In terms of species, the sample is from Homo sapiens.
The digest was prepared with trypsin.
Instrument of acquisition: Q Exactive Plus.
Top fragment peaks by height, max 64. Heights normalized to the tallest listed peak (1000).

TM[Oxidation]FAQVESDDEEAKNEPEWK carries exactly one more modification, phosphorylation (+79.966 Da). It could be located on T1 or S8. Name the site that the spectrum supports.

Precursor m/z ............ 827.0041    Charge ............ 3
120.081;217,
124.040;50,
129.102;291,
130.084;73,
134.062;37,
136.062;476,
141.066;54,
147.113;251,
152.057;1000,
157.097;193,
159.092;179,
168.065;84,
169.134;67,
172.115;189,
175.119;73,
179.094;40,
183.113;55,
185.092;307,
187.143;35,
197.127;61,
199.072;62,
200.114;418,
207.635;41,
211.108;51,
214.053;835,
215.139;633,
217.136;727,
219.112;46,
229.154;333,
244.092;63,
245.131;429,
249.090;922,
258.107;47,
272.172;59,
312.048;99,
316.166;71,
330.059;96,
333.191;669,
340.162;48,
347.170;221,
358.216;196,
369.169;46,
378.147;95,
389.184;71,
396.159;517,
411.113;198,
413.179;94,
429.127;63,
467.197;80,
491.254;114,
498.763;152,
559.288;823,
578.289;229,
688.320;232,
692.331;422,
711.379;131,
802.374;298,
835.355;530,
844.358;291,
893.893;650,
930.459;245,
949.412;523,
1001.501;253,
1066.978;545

The site is S8: TM[Oxidation]FAQVES[Phospho]DDEEAKNEPEWK. Looking at b2 at 249.090, b3 at 396.159 and b4 at 467.197, the match is with S8, not with T1.

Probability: 0.99
Annotation:
120.081	Imm-F
129.102	y1-H2O
130.084	y1-NH3
147.113	y1
159.092	Imm-W
185.092	b2-CH4SO
249.090	b2
316.166	y2-NH3
333.191	y2
347.170	internal FAQ
378.147	b3-H2O
396.159	b3
413.179	internal PEW
467.197	b4
559.288	y4
688.320	y5
802.374	y6
844.358	y14-H3PO4 2+
893.893	y15-H3PO4 2+
930.459	y7
1001.501	y8
1066.978	y18-H3PO4 2+